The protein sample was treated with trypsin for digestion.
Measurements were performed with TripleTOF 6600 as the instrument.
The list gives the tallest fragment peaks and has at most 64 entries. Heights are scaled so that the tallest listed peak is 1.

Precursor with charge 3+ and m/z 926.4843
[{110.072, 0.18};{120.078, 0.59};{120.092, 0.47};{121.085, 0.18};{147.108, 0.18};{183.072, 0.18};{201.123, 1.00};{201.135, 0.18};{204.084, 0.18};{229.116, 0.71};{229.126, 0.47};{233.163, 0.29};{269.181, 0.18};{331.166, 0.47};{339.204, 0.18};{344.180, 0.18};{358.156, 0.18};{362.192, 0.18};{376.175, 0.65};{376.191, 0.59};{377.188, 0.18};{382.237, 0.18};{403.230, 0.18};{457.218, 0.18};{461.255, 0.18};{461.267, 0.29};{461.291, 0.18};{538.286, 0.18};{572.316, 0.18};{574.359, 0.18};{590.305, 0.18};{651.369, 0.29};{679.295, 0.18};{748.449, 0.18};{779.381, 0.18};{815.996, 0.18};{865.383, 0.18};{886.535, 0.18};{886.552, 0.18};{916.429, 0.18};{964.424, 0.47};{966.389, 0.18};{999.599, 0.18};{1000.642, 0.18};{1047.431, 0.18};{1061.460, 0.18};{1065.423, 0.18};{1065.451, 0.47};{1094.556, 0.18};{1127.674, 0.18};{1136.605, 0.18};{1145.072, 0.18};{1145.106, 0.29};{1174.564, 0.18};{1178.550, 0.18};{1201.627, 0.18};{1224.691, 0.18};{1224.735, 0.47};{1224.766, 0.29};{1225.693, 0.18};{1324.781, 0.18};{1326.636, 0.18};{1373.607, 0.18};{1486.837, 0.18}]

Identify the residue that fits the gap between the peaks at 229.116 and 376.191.
Observed difference: 147.075. Matching residue: phenylalanine (F). Residue mass: 147.068.

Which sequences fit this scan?
DLFLTGESYAGHYVPQLAQLIVQSK - near certain

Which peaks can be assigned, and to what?
a2 201.123, b2 229.116, Imm-F 120.078, b3 376.191, y11 1224.735, y4 461.267, int(PQLAQL) 651.369, y21^2 1145.106, Imm-H 110.072, y1 147.108, int(PQL) 339.204, y3-H2O 344.180, y3 362.192, b3 M+1 377.188, int(GHYV) 457.218, int(PQLAQ) 538.286, b5-H2O 572.316, y5 574.359, b5 590.305, y8 886.535, y9 999.599, y20^2 1094.556, y10 1127.674, y21-NH3^2 1136.605, y22^2 1201.627, y13 1486.837

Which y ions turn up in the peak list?
y1, y3, y4, y5, y8, y9, y10, y11, y13, y20, y21 and y22.

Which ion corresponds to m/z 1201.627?
Peak m/z 1201.627 -> y22^2: the last 22 residues (LTGESYAGHYVPQLAQLIVQSK), charge 2+.

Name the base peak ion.
At m/z 201.123 the ion is a2, which denotes the first 2 residues (DL), charge 1+, minus CO.

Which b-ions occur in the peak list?
b2, b3 and b5.